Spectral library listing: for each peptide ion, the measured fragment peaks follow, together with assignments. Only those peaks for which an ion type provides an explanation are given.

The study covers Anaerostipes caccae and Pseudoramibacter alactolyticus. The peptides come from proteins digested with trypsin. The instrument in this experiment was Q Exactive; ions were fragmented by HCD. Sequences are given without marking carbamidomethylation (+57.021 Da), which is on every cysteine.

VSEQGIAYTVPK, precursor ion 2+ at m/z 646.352
101.071 22 immonium Q
102.055 24 immonium E
129.102 55 y1-H2O
130.086 19 y1-NH3
136.076 14 immonium Y
147.113 49 y1
159.113 17 a2
169.098 26 b2-H2O
187.108 24 b2
226.155 12 y2-H2O
244.166 100 y2
298.138 21 b3-H2O
343.232 14 y3
345.139 12 internal-SEQ
444.279 12 y4
480.265 10 y9-NH3²⁺
607.349 20 y5
678.383 44 y6
848.487 39 y8
976.543 24 y9
1105.573 9 y10
1192.615 18 y11
How sure: confident, 99%

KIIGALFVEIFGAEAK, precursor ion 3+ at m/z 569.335
120.081 88 immonium F
129.102 19 y1-H2O
130.085 10 y1-NH3
147.112 6 y1
201.123 9 y2-NH3
205.097 8 internal-FG
218.149 24 y2
229.116 12 internal-VE
242.148 10 internal-IGA
329.181 16 y3-H2O
347.193 9 y3
355.234 18 internal-IIGA
389.216 10 internal-GALF
405.178 14 internal-FGAE
475.251 56 y5
483.329 14 b5
596.414 52 b6
622.318 100 y6
735.407 44 y7
743.481 59 b7
842.550 29 b8
864.445 44 y8
971.589 36 b9
How sure: confident, 99%

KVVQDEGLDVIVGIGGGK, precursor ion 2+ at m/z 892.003
129.102 71 y1-H2O
143.118 8 internal-GL-CO
147.112 11 y1
171.112 15 internal-GL
185.165 12 internal-VI-CO
186.123 8 y2-H2O
200.175 8 a2
204.135 8 y2
210.160 10 b2-H2O
213.159 18 internal-VI
228.133 16 internal-VQ
228.170 11 b2
261.155 26 y3
285.155 12 internal-GIGG
300.156 11 internal-EGL
309.227 10 b3-H2O
318.177 91 y4
327.238 16 b3
431.261 17 y5
488.282 100 y6
570.323 12 b5
587.350 55 y7
699.371 9 b6
700.435 30 y8
719.883 9 y15-H2O²⁺
739.364 9 b7-NH3
756.388 9 b7
799.503 21 y9
869.473 12 b8
883.491 21 parent-NH3²⁺
914.530 19 y10
984.495 34 b9
1027.615 9 y11
1083.572 28 b10
1084.628 40 y12
1196.651 36 b11
1213.683 23 y13
1295.719 16 b12
1310.681 8 y14-H2O
1328.707 37 y14
1352.734 12 b13
1439.726 17 y15-NH3
1456.760 30 y15
1465.820 16 b14
1555.826 29 y16
How sure: confident, 99%